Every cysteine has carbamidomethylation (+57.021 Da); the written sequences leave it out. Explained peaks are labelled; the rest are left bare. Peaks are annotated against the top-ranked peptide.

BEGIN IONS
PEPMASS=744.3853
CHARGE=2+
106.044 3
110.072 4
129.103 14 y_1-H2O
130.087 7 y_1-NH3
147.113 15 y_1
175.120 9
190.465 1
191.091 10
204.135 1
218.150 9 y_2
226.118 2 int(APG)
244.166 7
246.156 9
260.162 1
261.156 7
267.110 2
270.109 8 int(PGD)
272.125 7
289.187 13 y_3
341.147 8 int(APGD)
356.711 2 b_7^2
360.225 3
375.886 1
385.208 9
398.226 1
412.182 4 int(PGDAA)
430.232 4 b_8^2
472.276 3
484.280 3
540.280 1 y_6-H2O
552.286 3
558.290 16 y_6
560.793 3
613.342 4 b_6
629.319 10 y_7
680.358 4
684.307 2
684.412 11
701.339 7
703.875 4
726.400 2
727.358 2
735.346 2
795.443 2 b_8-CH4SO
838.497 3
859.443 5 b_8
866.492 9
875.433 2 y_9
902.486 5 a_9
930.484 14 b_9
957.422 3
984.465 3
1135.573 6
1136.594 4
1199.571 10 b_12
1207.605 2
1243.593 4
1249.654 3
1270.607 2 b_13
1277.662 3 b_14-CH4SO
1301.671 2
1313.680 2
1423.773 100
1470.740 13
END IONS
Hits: {"RLTGNAVM[+15.9949]APGDAAK": "confident"}
Chemical formula: C61H106N20O21S | Calculated monoisotopic mass: 1486.7562 Da | Precursor mass error: -0.1 ppm | Protein's organism: Streptomyces rimosus | Measured neutral mass: 1486.756 Da | Residues the ladder does not order: R1-A6, P10-D12

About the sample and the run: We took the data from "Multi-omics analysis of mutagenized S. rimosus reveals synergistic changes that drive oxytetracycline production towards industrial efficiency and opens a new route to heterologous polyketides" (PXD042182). Taxonomy: Streptomyces rimosus subsp. rimosus. The sample: material: cells. The protease used was trypsin. The instrument used was Q Exactive HF. Multiply charged fragments may be listed at their singly charged m/z, since the data were charge-deconvoluted.